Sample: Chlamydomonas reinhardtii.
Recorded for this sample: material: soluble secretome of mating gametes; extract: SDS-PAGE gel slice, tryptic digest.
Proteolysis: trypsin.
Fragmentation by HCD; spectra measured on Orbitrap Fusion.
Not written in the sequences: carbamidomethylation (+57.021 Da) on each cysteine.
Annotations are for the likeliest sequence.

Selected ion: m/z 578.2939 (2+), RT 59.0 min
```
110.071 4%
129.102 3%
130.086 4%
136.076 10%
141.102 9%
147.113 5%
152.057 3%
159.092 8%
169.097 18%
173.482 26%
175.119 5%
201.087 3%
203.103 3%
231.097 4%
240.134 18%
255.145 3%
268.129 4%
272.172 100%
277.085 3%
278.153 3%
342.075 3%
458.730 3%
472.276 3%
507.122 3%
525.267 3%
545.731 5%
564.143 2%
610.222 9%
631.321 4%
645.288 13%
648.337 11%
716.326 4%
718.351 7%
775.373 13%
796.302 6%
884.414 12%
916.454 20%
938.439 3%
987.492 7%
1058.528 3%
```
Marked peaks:
141.10  a2
169.10  b2
175.12  y1
240.13  b3
255.15  y2-NH3
272.17  y2
458.73  y8²⁺
525.27  b6
631.32  y5
645.29  internal PTSPFD
718.35  y6
884.41  b9
916.45  y8
987.49  y9
1058.53  y10
Peptide call: PAAPTSPFDPR [99%]
PTMs: none
Chemical formula: C52H78N14O16
Monoisotopic mass: 1154.5720 Da
Share of listed intensity explained: 61%
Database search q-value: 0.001
Protein: Plastid lipid-associated protein/fibrillin conserved domain-containing protein (CHLRE_07g325736v5, A0A2K3DJF7)
Position in protein: 57-67
Taxon: Chlamydomonas reinhardtii
Measured neutral mass: 1154.573 Da
Order not fixed by the main ion series: P4-T5, P7-D9